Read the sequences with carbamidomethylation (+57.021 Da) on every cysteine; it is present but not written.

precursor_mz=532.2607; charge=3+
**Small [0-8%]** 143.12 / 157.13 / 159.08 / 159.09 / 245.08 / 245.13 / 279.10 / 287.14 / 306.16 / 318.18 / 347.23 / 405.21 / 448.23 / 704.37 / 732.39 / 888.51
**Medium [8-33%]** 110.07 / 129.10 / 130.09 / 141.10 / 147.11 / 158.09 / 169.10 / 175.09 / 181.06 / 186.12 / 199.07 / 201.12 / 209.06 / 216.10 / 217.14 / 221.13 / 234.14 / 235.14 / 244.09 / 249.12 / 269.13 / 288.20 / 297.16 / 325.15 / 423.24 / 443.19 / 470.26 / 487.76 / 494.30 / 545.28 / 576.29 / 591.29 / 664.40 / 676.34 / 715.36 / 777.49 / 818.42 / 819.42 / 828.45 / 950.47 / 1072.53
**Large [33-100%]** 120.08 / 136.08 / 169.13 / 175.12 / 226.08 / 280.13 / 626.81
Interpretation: ENVYDELRQCIR
Conf.: high
Formula: C66H107N21O23S
Monoisotopic mass: 1593.7569 Da
Intensity explained: 38%
Cleavages seen: 10 of 11
Protein match: SWI/SNF-related matrix-associated actin-dependent regulator of chromatin subfamily A member 5 (SMARCA5, O60264)
Position in protein: 967-978
Species: Homo sapiens
Peak labels: 136.08 (Imm-Y) | 158.09 (y1-NH3) | 175.12 (y1) | 216.10 (a2) | 226.08 (b2-H2O) | 244.09 (b2) | 288.20 (y2) | 325.15 (b3-H2O) | 423.24 (y6²⁺) | 448.23 (y3) | 487.76 (y7²⁺) | 545.28 (y8²⁺) | 576.29 (y4) | 626.81 (y9²⁺) | 676.34 (y10²⁺) | 715.36 (y5-NH3) | 732.39 (y5) | 828.45 (y6-NH3)

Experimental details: Species of origin: Homo sapiens. Conditions of this sample: material: cell line; strain: OVCAR3. Digested with trypsin. The experiment used HCD for fragmentation.